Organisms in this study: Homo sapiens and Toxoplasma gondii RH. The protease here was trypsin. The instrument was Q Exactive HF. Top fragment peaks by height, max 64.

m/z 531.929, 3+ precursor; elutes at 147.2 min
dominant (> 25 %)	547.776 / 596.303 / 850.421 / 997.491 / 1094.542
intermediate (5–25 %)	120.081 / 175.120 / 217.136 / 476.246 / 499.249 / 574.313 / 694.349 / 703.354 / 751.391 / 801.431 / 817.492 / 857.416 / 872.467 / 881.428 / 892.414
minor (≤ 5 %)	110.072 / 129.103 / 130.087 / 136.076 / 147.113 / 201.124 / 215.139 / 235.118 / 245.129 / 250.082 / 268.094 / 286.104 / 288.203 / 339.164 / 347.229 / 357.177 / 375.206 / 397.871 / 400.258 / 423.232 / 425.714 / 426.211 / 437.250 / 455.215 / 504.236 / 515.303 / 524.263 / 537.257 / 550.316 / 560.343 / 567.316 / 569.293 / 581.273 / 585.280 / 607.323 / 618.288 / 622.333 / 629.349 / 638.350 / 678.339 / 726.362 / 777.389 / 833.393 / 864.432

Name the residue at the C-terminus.
Arginine, symbol R.

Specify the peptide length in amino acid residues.
The peptide is 13 residues long.

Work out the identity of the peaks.
1094.54 = y8; 997.49 = y7; 850.42 = y6; 596.30 = y9 2+; 547.78 = y8 2+; 703.35 = y5; 574.31 = y4; 499.25 = y7 2+; 120.08 = imm. F; 175.12 = y1; 217.14 = int(PF-CO); 437.25 = y3; 245.13 = int(PF); 136.08 = imm. Y; 833.39 = y6-NH3; 110.07 = imm. H; 425.71 = y6 2+; 286.10 = b3-H2O

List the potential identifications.
ESSVPPFFEHYVR
How sure: 0.99

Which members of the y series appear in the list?
y1, y3, y4, y5, y6, y7, y8 and y9.